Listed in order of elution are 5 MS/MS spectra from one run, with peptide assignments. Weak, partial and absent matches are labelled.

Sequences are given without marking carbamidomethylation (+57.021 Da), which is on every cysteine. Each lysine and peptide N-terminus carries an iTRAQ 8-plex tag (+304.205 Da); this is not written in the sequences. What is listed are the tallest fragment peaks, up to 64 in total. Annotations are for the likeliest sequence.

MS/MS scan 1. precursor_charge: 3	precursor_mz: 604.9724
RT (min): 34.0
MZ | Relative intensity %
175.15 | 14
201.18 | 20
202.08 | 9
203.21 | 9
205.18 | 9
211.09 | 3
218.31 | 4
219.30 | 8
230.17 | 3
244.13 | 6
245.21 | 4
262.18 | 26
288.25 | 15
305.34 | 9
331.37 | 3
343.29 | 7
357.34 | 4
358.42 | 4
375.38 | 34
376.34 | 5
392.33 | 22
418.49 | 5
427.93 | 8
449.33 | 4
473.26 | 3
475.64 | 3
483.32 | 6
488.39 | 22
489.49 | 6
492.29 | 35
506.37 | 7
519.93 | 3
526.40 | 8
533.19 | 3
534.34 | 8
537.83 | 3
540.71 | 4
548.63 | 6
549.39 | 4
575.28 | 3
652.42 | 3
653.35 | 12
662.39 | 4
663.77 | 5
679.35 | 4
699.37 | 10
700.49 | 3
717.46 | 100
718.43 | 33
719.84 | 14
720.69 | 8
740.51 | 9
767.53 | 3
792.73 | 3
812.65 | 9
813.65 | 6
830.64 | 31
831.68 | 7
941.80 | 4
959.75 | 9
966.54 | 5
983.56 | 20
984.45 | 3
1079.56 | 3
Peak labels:
- 175.15: y1 +R
- 262.18: y2 +S
- 375.38: y3 +I
- 488.39: y4 +I
- 717.46: y6 +NN(+0.98)
- 830.64: y7 +L
- 959.75: y8 +E
- 392.33: b1 +S
- 449.33: b2 +G
- 506.37: b3 +G
- 653.35: b4 +M(+15.99)
- 740.51: b5 +S
- 983.56: b7 +NE
- 492.29: b7++
- 719.84: b11++
- 357.34: y3-H2O
- 699.37: y6-H2O
- 376.34: y3 13C
- 489.49: y4 13C
- 718.43: y6 13C
- 831.68: y7 13C
- 984.45: b7 13C
Assignment: SGGM(+15.99)SNELNN(+0.98)IISR (prob. 85%) or SGGM(+15.99)SNELN(+0.98)NIISR (prob. 15%)
Too few site-determining ions to place the modification firmly.
Matched intensity: 64% | From protein: ATP-citrate synthase (Acly, P16638)

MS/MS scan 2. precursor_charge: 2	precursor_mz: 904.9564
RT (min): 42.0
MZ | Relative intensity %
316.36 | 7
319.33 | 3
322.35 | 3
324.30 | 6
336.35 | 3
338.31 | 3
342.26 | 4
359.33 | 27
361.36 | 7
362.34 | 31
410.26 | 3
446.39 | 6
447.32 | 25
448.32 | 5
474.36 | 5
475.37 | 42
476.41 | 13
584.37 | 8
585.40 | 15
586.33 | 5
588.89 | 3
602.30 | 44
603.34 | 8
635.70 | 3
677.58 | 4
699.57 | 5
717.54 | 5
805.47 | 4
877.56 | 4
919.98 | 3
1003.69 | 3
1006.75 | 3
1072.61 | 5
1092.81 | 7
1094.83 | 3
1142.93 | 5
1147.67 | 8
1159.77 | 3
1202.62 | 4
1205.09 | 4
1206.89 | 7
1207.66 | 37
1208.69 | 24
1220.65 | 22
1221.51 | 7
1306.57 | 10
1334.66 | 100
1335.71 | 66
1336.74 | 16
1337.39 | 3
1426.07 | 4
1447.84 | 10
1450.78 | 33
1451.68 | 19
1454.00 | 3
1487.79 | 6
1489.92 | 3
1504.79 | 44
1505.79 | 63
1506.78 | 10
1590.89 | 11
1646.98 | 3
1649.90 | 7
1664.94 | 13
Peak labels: no ion series assigned
Assignment: no peptide assigned

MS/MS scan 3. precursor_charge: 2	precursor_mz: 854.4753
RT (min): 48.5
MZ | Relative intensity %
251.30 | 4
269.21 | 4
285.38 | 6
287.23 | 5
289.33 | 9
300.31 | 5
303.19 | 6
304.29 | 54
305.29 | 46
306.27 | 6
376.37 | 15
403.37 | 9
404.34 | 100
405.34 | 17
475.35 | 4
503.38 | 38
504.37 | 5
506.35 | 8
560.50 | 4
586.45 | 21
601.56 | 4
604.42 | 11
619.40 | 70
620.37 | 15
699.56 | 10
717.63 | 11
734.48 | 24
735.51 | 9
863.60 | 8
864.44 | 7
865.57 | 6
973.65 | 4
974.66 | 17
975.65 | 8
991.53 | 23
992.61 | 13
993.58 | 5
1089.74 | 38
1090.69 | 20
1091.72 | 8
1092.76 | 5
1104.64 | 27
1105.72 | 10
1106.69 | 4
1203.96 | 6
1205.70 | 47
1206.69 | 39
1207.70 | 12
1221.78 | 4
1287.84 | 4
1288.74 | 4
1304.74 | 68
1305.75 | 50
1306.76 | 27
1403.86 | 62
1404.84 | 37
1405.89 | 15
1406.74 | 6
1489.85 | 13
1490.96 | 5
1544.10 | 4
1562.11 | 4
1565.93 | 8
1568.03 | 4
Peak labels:
- 304.29: y2 +ER
- 506.35: y4 +TT
- 619.40: y5 +I
- 734.48: y6 +D
- 863.60: y7 +E
- 991.53: y8 +Q
- 1104.64: y9 +L
- 1205.70: y10 +T
- 1304.74: y11 +V
- 404.34: b1 +V
- 503.38: b2 +V
- 604.42: b3 +T
- 717.63: b4 +L
- 974.66: b6 +QE
- 1089.74: b7 +D
- 287.23: y2-NH3
- 973.65: y8-H2O
- 1287.84: y11-NH3
- 586.45: b3-H2O
- 699.56: b4-H2O
- 376.37: a1
- 475.35: a2
- 504.37: b2 13C
- 620.37: y5 13C
- 735.51: y6 13C
- 975.65: b6 13C
- 992.61: y8 13C
- 1090.69: b7 13C
- 1105.72: y9 13C
- 1206.69: y10 13C
- 1288.74: y11-NH3 13C
- 1305.75: y11 13C
Assignment: VVTLQEDITTER (prob. 99%)
Matched intensity: 68% | From protein: pre-rRNA 2'-O-ribose RNA methyltransferase FTSJ3 (Ftsj3, Q5RJT2)

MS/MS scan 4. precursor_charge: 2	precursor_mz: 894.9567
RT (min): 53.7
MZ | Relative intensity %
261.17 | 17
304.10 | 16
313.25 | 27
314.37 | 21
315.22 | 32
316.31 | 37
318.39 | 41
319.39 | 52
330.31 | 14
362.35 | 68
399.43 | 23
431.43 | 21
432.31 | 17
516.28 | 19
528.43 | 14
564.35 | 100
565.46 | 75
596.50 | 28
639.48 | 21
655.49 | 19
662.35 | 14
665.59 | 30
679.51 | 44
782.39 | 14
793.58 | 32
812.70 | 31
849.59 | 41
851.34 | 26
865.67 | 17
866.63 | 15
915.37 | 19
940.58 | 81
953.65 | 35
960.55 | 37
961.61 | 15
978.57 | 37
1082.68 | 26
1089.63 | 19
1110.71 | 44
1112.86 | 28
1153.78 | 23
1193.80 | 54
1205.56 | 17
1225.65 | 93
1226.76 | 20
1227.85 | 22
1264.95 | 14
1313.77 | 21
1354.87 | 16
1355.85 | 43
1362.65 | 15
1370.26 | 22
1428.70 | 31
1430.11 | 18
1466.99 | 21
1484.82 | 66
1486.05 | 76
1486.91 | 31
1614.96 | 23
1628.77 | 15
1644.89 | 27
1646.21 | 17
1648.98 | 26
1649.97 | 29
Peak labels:
- 564.35: y4
- 679.51: y5 +N(+0.98)
- 849.59: y7 +GI
- 1193.80: y10 +SEQ
- 362.35: b1 +G
- 596.50: b3 +SF
- 812.70: b5 +SE
- 940.58: b6 +Q
- 1110.71: b8 +GI
- 1225.65: b9 +N(+0.98)
- 1354.87: b10 +E
- 1614.96: b12 +FL
- 1089.63: y9-NH3
- 431.43: b2-H2O
- 1484.82: b11-NH3
- 655.49: a4
- 1082.68: a8
- 1226.76: b9 13C
Assignment: GSFSEQGIN(+0.98)EFLR (prob. 99%)
Matched intensity: 40%

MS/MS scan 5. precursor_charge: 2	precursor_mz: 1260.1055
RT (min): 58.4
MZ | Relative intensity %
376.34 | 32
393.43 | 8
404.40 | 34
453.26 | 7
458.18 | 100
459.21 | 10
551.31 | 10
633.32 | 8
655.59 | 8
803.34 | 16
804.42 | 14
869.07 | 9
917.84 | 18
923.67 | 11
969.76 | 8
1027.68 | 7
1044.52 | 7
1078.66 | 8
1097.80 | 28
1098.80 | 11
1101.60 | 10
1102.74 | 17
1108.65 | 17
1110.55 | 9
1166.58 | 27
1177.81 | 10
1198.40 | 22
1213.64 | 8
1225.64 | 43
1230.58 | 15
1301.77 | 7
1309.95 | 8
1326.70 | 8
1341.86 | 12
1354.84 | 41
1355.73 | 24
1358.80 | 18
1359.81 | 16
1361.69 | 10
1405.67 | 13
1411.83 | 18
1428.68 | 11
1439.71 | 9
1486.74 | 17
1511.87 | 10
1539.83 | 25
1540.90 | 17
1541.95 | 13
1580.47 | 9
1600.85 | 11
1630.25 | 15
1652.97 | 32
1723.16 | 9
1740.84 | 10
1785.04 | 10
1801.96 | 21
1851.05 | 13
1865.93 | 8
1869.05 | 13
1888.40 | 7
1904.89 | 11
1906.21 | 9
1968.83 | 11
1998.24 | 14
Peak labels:
- 393.43: y3 +M(+15.99)AR
- 1108.65: y9
- 1968.83: y16
- 404.40: b1 +V
- 969.76: b5
- 1097.80: b6 +Q
- 1225.64: b7 +Q
- 1354.84: b8 +E
- 1411.83: b9 +G
- 1539.83: b10 +Q
- 1652.97: b11 +L
- 1869.05: b13 +SE
- 633.32: y5-H2O
- 1405.67: y12-NH3
- 1851.05: b13-H2O
- 376.34: a1
- 1326.70: a8
- 1511.87: a10
- 1098.80: b6 13C
- 1355.73: b8 13C
- 1540.90: b10 13C
Assignment: VFSW(+31.99)LQQEGQLSEEEM(+15.99)AR (prob. 85%)
Matched intensity: 41% | From protein: Trifunctional purine biosynthetic protein adenosine-3 (Gart, A6JLG8)

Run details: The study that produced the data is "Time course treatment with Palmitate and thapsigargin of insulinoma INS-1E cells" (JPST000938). The material is from Rattus rattus. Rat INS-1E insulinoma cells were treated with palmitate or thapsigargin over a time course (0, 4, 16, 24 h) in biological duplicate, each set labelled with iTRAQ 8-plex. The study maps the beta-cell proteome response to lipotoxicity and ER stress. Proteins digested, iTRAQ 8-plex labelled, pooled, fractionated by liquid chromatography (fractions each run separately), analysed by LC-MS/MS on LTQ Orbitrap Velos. Sample details: material: INS-1E insulinoma cells; strain: INS-1E. Digestion of the proteins employed trypsin. Fragmentation was carried out by CID, with LTQ Orbitrap Velos as the instrument. MS2 resolution: low (0.5 m/z tolerance).